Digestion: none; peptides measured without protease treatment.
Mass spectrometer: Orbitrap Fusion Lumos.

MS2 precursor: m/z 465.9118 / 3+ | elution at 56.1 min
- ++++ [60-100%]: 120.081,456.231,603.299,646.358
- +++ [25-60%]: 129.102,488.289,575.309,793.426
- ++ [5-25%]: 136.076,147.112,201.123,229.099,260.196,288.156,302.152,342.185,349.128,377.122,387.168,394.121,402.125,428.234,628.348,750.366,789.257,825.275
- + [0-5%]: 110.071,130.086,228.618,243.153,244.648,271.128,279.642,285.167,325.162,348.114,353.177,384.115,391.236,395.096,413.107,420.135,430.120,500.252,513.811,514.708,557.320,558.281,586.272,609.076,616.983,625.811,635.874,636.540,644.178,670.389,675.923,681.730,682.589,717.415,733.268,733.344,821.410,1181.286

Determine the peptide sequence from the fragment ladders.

A neutral mass of 1394.714 Da follows from the precursor at m/z 465.9118 with charge 3+.

y ions in order from the C-terminus, measured from water plus a proton (19.018):
y1 147.112: +128.094 = K
y2 260.196: +113.084 = L/I
y3 391.236: +131.040 = M
y4 488.289: +97.053 = P
y6 646.358: +158.069 = a gap that could be A + S, or G + T
y7 793.426: +147.068 = F
The gap from the last y ion to the whole peptide (MH+) is 602.29, which corresponds to an unread stretch

b series (read from the N-terminus; start 1.007, a proton):
b2 285.167: +284.160 = a gap that could be Q + R
b3 342.185: +57.018 = G
b4 456.231: +114.046 = N
b5 603.299: +147.068 = F
b6 750.366: +147.067 = F
b7 821.410: +71.044 = A

From b 821.410, y 488.289 and the neutral mass: 87.03 = S

These singly charged ions give only part of the sequence: (284.160 Da)GNFFASPMLK. L is written for L/I.

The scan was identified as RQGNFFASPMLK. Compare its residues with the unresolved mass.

RQ weighs 284.160, for the gap of 284.160.
Whole peptide: calculated 1394.713 Da, measured 1394.714.

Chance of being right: 99%
Marked peaks: {"120.081": "Imm-F", "129.102": "y1-H2O", "130.086": "y1-NH3", "147.112": "y1", "228.618": "b4++", "229.099": "PM internal", "244.648": "y4++", "260.196": "y2", "285.167": "b2", "302.152": "b5++", "325.162": "b3-NH3", "342.185": "b3", "387.168": "ASPM internal", "391.236": "y3", "428.234": "a4", "456.231": "b4", "488.289": "y4", "586.272": "b5-NH3", "603.299": "b5", "628.348": "y6-H2O", "646.358": "y6", "733.344": "b6-NH3", "750.366": "b6", "793.426": "y7", "821.410": "b7"}